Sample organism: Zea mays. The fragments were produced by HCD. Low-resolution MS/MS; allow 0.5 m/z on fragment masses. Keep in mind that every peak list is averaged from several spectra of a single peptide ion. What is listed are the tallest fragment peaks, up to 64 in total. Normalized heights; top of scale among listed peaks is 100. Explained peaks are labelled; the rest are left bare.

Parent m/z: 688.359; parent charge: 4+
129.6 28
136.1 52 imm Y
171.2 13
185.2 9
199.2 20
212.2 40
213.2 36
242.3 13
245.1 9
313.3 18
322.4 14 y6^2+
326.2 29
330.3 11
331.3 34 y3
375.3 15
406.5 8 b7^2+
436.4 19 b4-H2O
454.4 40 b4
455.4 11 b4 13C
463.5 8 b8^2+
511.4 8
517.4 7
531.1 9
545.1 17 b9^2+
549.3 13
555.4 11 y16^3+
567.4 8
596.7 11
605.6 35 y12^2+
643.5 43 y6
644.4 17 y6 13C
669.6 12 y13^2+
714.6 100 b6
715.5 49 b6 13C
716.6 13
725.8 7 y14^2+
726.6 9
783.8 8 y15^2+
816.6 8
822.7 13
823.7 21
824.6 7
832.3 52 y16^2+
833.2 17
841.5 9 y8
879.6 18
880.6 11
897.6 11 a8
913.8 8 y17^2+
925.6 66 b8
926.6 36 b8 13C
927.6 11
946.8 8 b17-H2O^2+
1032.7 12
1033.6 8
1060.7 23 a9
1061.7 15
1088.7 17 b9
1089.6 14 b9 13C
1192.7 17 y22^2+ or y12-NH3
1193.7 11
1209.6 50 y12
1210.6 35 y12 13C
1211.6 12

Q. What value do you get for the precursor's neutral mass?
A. The value is 2749.407 Da, the product of (m/z − 1.00728) and 4.

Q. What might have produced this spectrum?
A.
* RPLSPYPNYPDLKPPSSPTPSKPTN, 99%